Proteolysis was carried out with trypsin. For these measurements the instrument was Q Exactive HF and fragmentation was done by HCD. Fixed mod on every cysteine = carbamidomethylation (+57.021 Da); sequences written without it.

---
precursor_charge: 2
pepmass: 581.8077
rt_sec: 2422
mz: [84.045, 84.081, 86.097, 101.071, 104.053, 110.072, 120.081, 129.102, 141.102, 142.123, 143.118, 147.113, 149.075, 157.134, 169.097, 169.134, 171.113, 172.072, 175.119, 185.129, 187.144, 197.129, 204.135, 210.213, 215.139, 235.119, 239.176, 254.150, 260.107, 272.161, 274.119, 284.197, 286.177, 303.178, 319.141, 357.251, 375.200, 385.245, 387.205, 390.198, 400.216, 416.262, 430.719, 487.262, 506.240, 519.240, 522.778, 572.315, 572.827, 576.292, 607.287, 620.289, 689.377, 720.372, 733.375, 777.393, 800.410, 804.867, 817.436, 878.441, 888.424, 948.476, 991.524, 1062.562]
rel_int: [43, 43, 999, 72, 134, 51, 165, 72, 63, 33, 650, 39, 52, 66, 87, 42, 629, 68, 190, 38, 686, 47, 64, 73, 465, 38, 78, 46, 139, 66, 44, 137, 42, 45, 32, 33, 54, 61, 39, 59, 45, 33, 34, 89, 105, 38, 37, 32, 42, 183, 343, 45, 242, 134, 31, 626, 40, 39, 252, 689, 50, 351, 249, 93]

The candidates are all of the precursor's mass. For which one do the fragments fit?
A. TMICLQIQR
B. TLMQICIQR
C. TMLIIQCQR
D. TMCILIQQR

Answer: B
Count the b and y ions that match: 4 for A, 8 for B, 3 for C and 2 for D.

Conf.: 99%
What each peak is:
imm(L/I) 86.10
a2 187.14
b2 215.14
y7 948.48
y6 817.44
y5 689.38
y1 175.12
y4 576.29
imm(M) 104.05
imm(Q) 101.07
b2-H2O 197.13
y2 303.18
imm(Q-NH3) 84.05
y6-NH3 800.41
int(ICI) 387.21
y3 416.26
Further peaks fit a co-eluting peptide: GIGNFLDPHHM(+15.99)EVELTEGEGK (4+, m/z 582.03): y1 147.11, b2 171.11, y2 204.14, y4 390.20, y5 519.24, y6 620.29, y7 733.38